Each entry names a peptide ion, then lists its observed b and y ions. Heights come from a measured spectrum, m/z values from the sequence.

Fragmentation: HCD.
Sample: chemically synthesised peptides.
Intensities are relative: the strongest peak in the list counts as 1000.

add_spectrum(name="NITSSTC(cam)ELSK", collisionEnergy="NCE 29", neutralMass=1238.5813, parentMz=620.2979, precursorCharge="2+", peak_list=[
    (147.113, 20, "y_1"),
    (228.134, 260, "b_2"),
    (234.145, 40, "y_2"),
    (329.182, 70, "b_3"),
    (347.229, 40, "y_3"),
    (476.271, 30, "y_4"),
    (636.302, 50, "y_5"),
    (737.350, 80, "y_6"),
    (824.382, 140, "y_7"),
    (911.414, 320, "y_8"),
    (1012.462, 1000, "y_9")
])

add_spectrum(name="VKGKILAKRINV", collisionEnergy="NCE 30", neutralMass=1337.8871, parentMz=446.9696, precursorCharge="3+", peak_list=[
    (118.086, 20, "y_1"),
    (228.171, 50, "b_2"),
    (232.129, 10, "y_2"),
    (350.727, 20, "y_6++"),
    (407.269, 30, "y_7++"),
    (413.287, 20, "b_4"),
    (463.811, 100, "y_8++"),
    (501.314, 50, "y_4"),
    (527.858, 40, "y_9++"),
    (556.369, 1000, "y_10++"),
    (611.411, 60, "b_11++"),
    (620.417, 720, "y_11++"),
    (629.409, 90, "y_5"),
    (700.446, 170, "y_6"),
    (813.531, 140, "y_7"),
    (926.615, 60, "y_8")
])

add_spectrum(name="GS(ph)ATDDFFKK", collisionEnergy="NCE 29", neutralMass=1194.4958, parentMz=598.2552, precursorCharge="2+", peak_list=[
    (147.113, 460, "y_1"),
    (225.027, 20, "b_2"),
    (275.208, 280, "y_2"),
    (422.276, 160, "y_3"),
    (450.727, 130, "y_7++"),
    (486.245, 180, "y_8++"),
    (525.202, 30, "b_9++"),
    (569.345, 360, "y_4"),
    (684.372, 390, "y_5"),
    (799.398, 630, "y_6"),
    (900.446, 1000, "y_7"),
    (971.483, 70, "y_8")
])

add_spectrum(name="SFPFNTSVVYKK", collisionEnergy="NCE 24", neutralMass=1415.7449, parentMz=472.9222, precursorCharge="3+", peak_list=[
    (147.113, 30, "y_1"),
    (235.108, 110, "b_2"),
    (275.208, 10, "y_2"),
    (438.271, 30, "y_3"),
    (469.769, 10, "y_8++"),
    (537.340, 40, "y_4"),
    (543.303, 40, "y_9++"),
    (591.830, 1000, "y_10++"),
    (636.408, 20, "y_5"),
    (723.440, 20, "y_6"),
    (824.488, 20, "y_7"),
    (938.531, 70, "y_8"),
    (1085.599, 20, "y_9")
])

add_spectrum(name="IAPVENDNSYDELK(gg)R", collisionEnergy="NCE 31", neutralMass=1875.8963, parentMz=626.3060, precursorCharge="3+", peak_list=[
    (175.119, 200, "y_1"),
    (185.128, 320, "b_2"),
    (265.674, 20, "y_3++"),
    (282.181, 20, "b_3"),
    (330.195, 10, "y_4++"),
    (387.709, 70, "y_5++"),
    (417.257, 270, "y_2"),
    (469.241, 90, "y_6++"),
    (512.757, 40, "y_7++"),
    (530.341, 320, "y_3"),
    (569.778, 20, "y_8++"),
    (627.291, 30, "y_9++"),
    (659.383, 410, "y_4"),
    (684.313, 50, "y_10++"),
    (748.834, 120, "y_11++"),
    (774.410, 1000, "y_5"),
    (798.368, 80, "y_12++"),
    (846.895, 640, "y_13++"),
    (882.413, 80, "y_14++"),
    (937.474, 290, "y_6"),
    (940.437, 10, "b_9"),
    (1024.506, 170, "y_7"),
    (1138.549, 90, "y_8"),
    (1253.576, 40, "y_9"),
    (1367.619, 80, "y_10"),
    (1496.661, 80, "y_11"),
    (1595.730, 10, "y_12")
])

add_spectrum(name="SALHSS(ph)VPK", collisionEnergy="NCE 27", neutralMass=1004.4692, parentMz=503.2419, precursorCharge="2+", peak_list=[
    (147.113, 120, "y_1"),
    (159.076, 200, "b_2"),
    (244.166, 1000, "y_2"),
    (272.160, 110, "b_3"),
    (343.234, 90, "y_3"),
    (367.665, 440, "y_6++"),
    (409.219, 340, "b_4"),
    (424.207, 480, "y_7++"),
    (459.726, 110, "y_8++"),
    (496.251, 100, "b_5"),
    (510.232, 40, "y_4"),
    (597.264, 100, "y_5"),
    (663.250, 50, "b_6"),
    (734.323, 360, "y_6"),
    (762.318, 80, "b_7"),
    (847.407, 110, "y_7")
])

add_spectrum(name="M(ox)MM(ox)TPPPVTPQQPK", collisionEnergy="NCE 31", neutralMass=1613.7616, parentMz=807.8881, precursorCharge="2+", peak_list=[
    (147.113, 20, "y_1"),
    (244.166, 100, "y_2"),
    (279.083, 260, "b_2"),
    (372.224, 20, "y_3"),
    (426.119, 120, "b_3"),
    (447.756, 30, "y_8++"),
    (496.282, 110, "y_9++"),
    (527.166, 160, "b_4"),
    (544.809, 260, "y_10++"),
    (597.336, 240, "y_5"),
    (698.383, 90, "y_6"),
    (894.504, 130, "y_8"),
    (991.557, 310, "y_9"),
    (1018.441, 20, "b_9"),
    (1088.610, 1000, "y_10"),
    (1189.658, 100, "y_11"),
    (1336.693, 30, "y_12")
])

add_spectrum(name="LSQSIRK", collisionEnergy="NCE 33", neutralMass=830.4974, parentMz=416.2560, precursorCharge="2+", peak_list=[
    (147.113, 210, "y_1"),
    (201.123, 140, "b_2"),
    (303.214, 60, "y_2"),
    (316.198, 80, "y_5++"),
    (329.182, 20, "b_3"),
    (359.714, 260, "y_6++"),
    (503.330, 550, "y_4"),
    (631.389, 590, "y_5"),
    (685.399, 20, "b_6"),
    (718.421, 1000, "y_6")
])